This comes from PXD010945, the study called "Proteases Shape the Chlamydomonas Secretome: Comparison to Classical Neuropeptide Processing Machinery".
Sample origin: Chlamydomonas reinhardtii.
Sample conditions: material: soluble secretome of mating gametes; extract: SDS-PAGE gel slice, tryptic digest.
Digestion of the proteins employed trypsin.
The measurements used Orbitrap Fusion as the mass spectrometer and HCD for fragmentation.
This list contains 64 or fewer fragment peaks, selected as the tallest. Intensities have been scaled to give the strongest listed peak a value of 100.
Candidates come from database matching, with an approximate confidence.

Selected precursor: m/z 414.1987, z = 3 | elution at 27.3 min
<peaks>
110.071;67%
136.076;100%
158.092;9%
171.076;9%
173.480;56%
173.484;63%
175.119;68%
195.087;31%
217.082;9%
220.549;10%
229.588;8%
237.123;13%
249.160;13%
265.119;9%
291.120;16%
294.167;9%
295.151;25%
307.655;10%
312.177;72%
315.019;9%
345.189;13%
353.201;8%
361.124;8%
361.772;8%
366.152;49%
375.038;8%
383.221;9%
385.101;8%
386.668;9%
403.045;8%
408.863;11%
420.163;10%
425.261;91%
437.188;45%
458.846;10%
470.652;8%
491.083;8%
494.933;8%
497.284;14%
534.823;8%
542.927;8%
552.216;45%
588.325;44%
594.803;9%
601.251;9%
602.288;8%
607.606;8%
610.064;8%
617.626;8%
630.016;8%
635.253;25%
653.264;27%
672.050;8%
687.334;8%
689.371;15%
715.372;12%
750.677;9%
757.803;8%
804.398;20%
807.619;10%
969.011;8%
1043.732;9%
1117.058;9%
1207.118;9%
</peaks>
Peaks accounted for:
175.12  y1+
312.18  y2+
425.26  y3+
588.33  y4+
689.37  y5+
345.19  y5++
804.40  y6+
195.09  b2+
366.15  b4+
437.19  b5+
552.22  b6+
653.26  b7+
158.09  y1-NH3+
294.17  y2-H2O+
295.15  y2-NH3+
291.12  b3-H2O+
420.16  b5-NH3+
635.25  b7-H2O+
217.08  DT internal
237.12  TY-CO internal
265.12  TY internal
110.07  H immonium
136.08  Y immonium
Interpretation: HGNGADTYLHR (confidence 0.99)
Chemical formula: C52H77N19O17; Calculated mass: 1239.5745 Da; Error: -0.2 ppm; Explained intensity: 63%; Backbone bonds with an ion: 8 of 10; Protein's organism: Chlamydomonas reinhardtii; Order not fixed by the main ion series: H1-G2, N3-G4